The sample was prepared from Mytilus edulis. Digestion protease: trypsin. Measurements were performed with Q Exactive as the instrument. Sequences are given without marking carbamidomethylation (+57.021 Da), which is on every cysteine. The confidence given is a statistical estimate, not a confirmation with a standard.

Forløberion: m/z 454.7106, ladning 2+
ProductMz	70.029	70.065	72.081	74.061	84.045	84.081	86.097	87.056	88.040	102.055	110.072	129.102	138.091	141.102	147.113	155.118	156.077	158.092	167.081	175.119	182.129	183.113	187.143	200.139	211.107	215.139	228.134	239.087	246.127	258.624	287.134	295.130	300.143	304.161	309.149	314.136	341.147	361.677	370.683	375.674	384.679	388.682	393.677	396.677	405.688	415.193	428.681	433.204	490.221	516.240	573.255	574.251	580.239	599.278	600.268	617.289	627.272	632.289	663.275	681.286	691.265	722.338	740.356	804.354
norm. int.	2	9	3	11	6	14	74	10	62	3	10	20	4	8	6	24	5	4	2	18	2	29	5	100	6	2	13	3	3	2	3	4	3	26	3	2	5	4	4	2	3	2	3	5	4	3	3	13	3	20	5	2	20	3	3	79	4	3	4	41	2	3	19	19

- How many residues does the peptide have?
  It contains 7 residues.

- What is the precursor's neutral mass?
  907.407 Da, obtained as 2 × (m/z − 1.00728).

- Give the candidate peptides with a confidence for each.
  NLTM(ox)EER
Posterior probability: 0.99
Competing matches: -

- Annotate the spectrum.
  imm. T 74.061 | imm. E-H2O 84.045 | imm. L/I 86.097 | a1 87.056 | imm. E 102.055 | y1-NH3 158.092 | y1 175.119 | internal LT-CO 187.143 | a2 200.139 | b2-NH3 211.107 | internal LT 215.139 | b2 228.134 | y2-NH3 287.134 | y2 304.161 | y5-CH4SO++ 309.149 | y5++ 341.147 | y6-H2O++ 388.682 | y3-H2O 415.193 | y3 433.204 | y4-CH4SO 516.240 | y4 580.239 | y5-CH4SO 617.289 | y5-H2O 663.275 | y5 681.286

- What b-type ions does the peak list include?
  b2.

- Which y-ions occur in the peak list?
  y1, y2, y3, y4 and y5.

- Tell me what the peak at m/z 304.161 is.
  The peak at m/z 304.161 belongs to y2, i.e. the last 2 residues (ER), charge 1+.